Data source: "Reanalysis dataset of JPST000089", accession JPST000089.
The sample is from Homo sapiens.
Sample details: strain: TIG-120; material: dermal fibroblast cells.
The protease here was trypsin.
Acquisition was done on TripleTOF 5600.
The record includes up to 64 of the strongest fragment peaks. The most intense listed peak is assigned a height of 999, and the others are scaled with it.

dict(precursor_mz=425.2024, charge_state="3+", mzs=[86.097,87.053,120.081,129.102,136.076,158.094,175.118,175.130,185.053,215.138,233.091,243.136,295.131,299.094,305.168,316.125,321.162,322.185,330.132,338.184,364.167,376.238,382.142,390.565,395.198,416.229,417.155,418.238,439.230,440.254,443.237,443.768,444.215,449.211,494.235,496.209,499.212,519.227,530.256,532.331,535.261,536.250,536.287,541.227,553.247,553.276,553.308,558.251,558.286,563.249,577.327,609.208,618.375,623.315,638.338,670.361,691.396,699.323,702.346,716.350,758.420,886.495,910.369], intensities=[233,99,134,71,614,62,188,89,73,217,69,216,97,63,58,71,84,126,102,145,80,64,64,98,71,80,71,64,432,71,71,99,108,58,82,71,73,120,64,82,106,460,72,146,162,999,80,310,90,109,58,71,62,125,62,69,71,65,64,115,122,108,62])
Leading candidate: LESNNYNTYR - 90%
Error: +9.3 ppm
Intensity explained: 56%
Bonds covered: 7 of 9
Organism: Homo sapiens
Residues whose order the peaks leave open: L1-E2, S3-N4
What each peak is: 86.10 L/I immonium | 136.08 Y immonium | 158.09 y1-NH3 | 175.12 y1 | 215.14 a2 | 243.14 b2 | 316.13 internal SNN | 321.16 y2-NH3 | 338.18 y2 | 439.23 y3 | 444.22 b4 | 530.26 a5 | 535.26 y4-H2O | 536.25 y4-NH3 | 541.23 b5-NH3 | 553.28 y4 | 558.25 b5 | 699.32 y5-NH3 | 716.35 y5